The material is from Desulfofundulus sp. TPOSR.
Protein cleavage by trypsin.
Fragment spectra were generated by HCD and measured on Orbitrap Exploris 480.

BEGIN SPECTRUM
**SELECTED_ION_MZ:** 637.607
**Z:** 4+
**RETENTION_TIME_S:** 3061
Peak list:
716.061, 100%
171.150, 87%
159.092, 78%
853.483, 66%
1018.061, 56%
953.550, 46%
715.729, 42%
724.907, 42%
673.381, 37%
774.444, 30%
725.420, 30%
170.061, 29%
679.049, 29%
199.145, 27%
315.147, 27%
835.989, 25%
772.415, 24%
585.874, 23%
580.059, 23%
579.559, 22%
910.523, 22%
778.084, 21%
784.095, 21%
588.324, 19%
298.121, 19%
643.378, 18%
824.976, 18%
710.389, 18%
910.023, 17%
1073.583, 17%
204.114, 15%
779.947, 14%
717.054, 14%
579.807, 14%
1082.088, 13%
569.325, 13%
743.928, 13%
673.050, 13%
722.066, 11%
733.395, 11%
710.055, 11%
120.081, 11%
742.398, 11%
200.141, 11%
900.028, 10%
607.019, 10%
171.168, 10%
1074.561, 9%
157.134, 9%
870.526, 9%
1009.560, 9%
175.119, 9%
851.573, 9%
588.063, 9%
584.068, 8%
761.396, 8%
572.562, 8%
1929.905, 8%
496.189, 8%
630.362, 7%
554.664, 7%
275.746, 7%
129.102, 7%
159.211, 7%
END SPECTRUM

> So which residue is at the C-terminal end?
The residue is arginine (R).

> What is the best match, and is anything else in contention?
VVWQESLGTVYDKVERLIGLSR, probability 0.99

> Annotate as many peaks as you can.
y1 = 175.119 | y10(2+) = 585.874 | y11(2+) = 643.378 | y12(2+) = 724.907 | y13(2+) = 774.444 | y14(2+) = 824.976 | y15(2+) = 853.483 | y15(3+) = 569.325 | y16(2+) = 910.023 | y16(3+) = 607.019 | y17(2+) = 953.550 | y18(2+) = 1018.061 | y18(3+) = 679.049 | y19(2+) = 1082.088 | b2 = 199.145 | y18-17(2+) = 1009.560 | y19-17(2+) = 1073.583 | a2 = 171.150 | WQ internal = 315.147 | immonium W = 159.092 | y16(2+) isotope = 910.523